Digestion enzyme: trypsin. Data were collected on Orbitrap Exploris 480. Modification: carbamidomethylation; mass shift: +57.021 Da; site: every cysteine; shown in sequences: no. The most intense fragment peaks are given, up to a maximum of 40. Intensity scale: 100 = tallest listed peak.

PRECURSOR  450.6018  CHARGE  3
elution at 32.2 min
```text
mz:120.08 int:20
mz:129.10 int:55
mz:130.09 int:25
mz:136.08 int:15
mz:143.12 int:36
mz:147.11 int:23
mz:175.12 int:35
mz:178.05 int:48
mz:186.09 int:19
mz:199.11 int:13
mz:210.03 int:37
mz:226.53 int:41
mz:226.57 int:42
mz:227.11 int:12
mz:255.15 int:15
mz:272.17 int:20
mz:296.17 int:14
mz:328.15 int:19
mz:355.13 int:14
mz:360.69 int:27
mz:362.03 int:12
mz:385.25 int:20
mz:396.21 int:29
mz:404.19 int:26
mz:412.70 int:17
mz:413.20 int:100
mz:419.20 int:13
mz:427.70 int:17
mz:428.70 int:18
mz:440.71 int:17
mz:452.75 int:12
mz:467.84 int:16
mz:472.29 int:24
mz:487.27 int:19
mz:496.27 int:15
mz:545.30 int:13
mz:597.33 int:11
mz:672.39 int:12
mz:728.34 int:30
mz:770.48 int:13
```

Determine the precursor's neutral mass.
It comes to 1348.784 Da, via (m/z − 1.00728) × 3.

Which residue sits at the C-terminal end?
Lysine (K).

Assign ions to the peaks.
{"y1 +K": 147.11, "b5(2+)": 296.17, "b6(2+) +E": 360.69, "b7(2+) +A": 396.21, "b8(2+) +L": 452.75, "b9(2+) +S": 496.27, "y1-H2O": 129.10, "y1-NH3": 130.09, "b9-H2O(2+)": 487.27}

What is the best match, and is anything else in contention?
RLSPHEALSLVK
Confidence: secure

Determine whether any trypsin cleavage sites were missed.
Number missed: 1, directly after R1.